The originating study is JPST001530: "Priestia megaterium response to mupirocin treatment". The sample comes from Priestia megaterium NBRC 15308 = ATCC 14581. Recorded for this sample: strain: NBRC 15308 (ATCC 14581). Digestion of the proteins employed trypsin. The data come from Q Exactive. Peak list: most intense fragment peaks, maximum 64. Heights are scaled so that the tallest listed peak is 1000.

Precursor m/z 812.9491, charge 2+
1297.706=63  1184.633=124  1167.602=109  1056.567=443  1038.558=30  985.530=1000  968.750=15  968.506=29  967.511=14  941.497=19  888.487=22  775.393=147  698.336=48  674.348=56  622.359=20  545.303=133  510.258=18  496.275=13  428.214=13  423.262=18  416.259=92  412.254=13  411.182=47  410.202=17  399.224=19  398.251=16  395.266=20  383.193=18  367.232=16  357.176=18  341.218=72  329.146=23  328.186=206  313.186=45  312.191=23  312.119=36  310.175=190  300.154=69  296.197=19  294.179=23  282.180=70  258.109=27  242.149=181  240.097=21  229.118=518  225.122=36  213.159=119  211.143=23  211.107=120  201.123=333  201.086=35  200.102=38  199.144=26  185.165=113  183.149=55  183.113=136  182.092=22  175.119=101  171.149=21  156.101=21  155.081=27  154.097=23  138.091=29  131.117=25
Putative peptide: EVVLQAPITEEQIR
Conf.: almost certain
Modifications: none | Backbone bonds with an ion: 10 of 13 | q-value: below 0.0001 | Protein: Fumarate hydratase class I (BG04_2678, A0A0B6ASM6) | Residues: 322-335 | Species: Priestia megaterium | Neutral mass: 1623.884 Da | Order not shown by the fragments: E1-V2, P7-I8, Q12-I13
Explained peaks:
1297.706=63 [y11]  1184.633=124 [y10]  1167.602=109 [y10-NH3]  1056.567=443 [y9]  1038.558=30 [y9-H2O]  985.530=1000 [y8]  968.750=15 [?]  968.506=29 [y8-NH3]  967.511=14 [y8-H2O]  941.497=19 [?]  888.487=22 [?]  775.393=147 [y6]  698.336=48 [internal PITEEQ]  674.348=56 [y5]  622.359=20 [b6-H2O]  545.303=133 [y4]  510.258=18 [?]  496.275=13 [?]  428.214=13 [?]  423.262=18 [b4-H2O]  416.259=92 [y3]  412.254=13 [internal VLQA]  411.182=47 [?]  410.202=17 [?]  399.224=19 [?]  398.251=16 [y3-H2O]  395.266=20 [?]  383.193=18 [?]  367.232=16 [?]  357.176=18 [?]  341.218=72 [internal VLQ]  329.146=23 [?]  328.186=206 [b3]  313.186=45 [internal LQA]  312.191=23 [internal PIT]  312.119=36 [?]  310.175=190 [b3-H2O]  300.154=69 [?]  296.197=19 [?]  294.179=23 [internal PIT-H2O]  282.180=70 [internal API]  258.109=27 [internal EQ]  242.149=181 [internal LQ]  240.097=21 [internal EQ-H2O]  229.118=518 [b2]  225.122=36 [?]  213.159=119 [internal VL]  211.143=23 [internal PI]  211.107=120 [b2-H2O]  201.123=333 [a2]  201.086=35 [?]  200.102=38 [internal QA]  199.144=26 [internal VV]  185.165=113 [internal VL-CO]  183.149=55 [internal PI-CO]  183.113=136 [?]  182.092=22 [?]  175.119=101 [y1]  171.149=21 [internal VV-CO]  156.101=21 [?]  155.081=27 [?]  154.097=23 [?]  138.091=29 [?]  131.117=25 [?]